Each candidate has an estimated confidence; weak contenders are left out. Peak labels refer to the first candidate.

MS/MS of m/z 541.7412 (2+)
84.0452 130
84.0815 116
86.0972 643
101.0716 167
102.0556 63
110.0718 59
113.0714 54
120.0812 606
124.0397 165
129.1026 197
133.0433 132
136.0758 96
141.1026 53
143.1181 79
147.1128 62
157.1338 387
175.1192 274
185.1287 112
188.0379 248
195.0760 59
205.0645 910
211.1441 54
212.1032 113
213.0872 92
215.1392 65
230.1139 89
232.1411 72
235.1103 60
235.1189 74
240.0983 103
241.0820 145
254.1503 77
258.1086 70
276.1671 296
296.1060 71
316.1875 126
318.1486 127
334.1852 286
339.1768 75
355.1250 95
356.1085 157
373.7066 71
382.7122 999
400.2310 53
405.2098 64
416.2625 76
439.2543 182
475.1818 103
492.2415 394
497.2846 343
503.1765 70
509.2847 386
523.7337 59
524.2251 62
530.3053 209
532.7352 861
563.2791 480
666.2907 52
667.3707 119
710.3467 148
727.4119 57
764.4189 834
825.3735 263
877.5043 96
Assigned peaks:
- y1 +R, 175.1192
- y2 +T, 276.1671
- y3 +E, 405.2098
- y4 +S, 492.2415
- y5 +A, 563.2791
- y6 +F, 710.3467
- y7 +D, 825.3735
- b2 +QE, 258.1086
- b2-H2O, 240.0983
- b2-NH3, 241.0820
- b3-H2O, 355.1250
- b3-NH3, 356.1085
- b4-NH3, 503.1765
- a1, 101.0716
- a2, 230.1139
- precursor-H2O(2+), 532.7352
- imm(E-H2O), 84.0452
- imm(E), 102.0556
- imm(F), 120.0812
Suggested sequence: QEDFASETR, near certain
Calculated mass: 1081.4676 Da | Precursor error: +0.2 ppm | Intensity explained: 35% | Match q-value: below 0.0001
Probable co-eluting peptide: GM(ox)LPHNALGR, 2+, precursor 541.28. Ions: b2 205.0645, y2 232.1411, b3 318.1486, y4 416.2625, y5 530.3053, y7 764.4189, y8 877.5043

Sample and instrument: Experimental condition: organism: Synechococcus; treatment: cyanophage infection. Protein cleavage by trypsin. Acquisition: HCD on Q Exactive.